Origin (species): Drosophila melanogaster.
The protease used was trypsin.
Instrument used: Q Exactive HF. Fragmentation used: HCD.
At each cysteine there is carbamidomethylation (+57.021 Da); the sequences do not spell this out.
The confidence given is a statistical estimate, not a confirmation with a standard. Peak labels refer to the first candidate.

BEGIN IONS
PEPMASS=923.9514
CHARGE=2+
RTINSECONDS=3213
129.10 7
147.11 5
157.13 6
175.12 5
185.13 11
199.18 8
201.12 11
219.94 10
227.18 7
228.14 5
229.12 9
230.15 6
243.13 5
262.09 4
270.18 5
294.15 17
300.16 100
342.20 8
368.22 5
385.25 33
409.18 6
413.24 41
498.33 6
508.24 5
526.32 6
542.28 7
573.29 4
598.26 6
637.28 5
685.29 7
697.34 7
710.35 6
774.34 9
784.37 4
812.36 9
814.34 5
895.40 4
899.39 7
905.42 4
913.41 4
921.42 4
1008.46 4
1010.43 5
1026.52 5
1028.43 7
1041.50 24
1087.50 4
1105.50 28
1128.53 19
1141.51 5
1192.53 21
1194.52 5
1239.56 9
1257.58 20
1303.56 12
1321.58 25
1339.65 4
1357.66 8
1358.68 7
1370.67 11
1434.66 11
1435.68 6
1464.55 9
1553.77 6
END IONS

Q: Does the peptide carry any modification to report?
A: Yes, modified as follows: oxidation on M15.

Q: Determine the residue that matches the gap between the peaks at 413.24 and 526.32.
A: That is a gap of 113.08, so it matches leucine or isoleucine (L/I) (residue mass 113.08).

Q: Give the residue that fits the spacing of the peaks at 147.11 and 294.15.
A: The two peaks differ by 147.04; this matches methionine (M) with oxidation, residue mass 147.04.

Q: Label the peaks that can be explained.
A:
300.16  b3
413.24  b4
385.25  a4
1105.50  y9
1321.58  y11
1041.50  y9-CH4SO
1192.53  y10
1257.58  y11-CH4SO
1128.53  y10-CH4SO
294.15  y2
1303.56  y11-H2O
201.12  int. DL-CO
185.13  b2
1434.66  y12
1370.67  y12-CH4SO
774.34  y6
229.12  int. DL
342.20  int. DLI
199.18  int. LI-CO
129.10  y1-H2O
227.18  int. LI
697.34  int. PSFHEV
710.35  y6-CH4SO
498.33  a5
157.13  a2
409.18  y3
598.26  int. PSFHE
526.32  b5
230.15  y2-CH4SO
508.24  y4
243.13  int. IE
147.11  y1
573.29  y5-CH4SO
1008.46  y8
1087.50  y9-H2O
921.42  y7
1339.65  b12

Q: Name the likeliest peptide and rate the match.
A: LADLIESPSFHEVDM[Oxidation]K, 0.99

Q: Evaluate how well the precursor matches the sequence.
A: The error is +3.5 ppm relative to the theoretical m/z of 923.9482.